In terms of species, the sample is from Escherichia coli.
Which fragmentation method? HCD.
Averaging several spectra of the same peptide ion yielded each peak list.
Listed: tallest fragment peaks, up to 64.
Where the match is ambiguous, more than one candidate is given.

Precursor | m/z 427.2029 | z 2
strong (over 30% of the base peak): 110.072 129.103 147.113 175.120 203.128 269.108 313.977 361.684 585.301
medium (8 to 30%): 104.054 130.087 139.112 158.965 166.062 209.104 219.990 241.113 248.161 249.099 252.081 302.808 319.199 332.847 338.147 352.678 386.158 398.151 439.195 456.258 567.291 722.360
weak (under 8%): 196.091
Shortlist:
- MHEHATK (very high, 99%)
Mods: none
Chemical formula: C35H56N12O11S
Theoretical neutral mass: 852.3912 Da
Share of listed intensity explained: 63%
Bonds covered: 6 of 6
Protein: Thioredoxin reductase (trxB, P0A9P4)
Position in protein: 69-75
Order not fixed by the main ion series: none
Fragment annotation: 104.05 Imm-M, 110.07 Imm-H, 129.10 y1-H2O, 130.09 y1-NH3, 147.11 y1, 209.10 int(HA), 241.11 a2, 248.16 y2, 269.11 b2, 319.20 y3, 338.15 int(EHA), 352.68 y6-H2O++, 361.68 y6++, 398.15 b3, 439.20 int(EHAT), 456.26 y4, 567.29 y5-H2O, 585.30 y5, 722.36 y6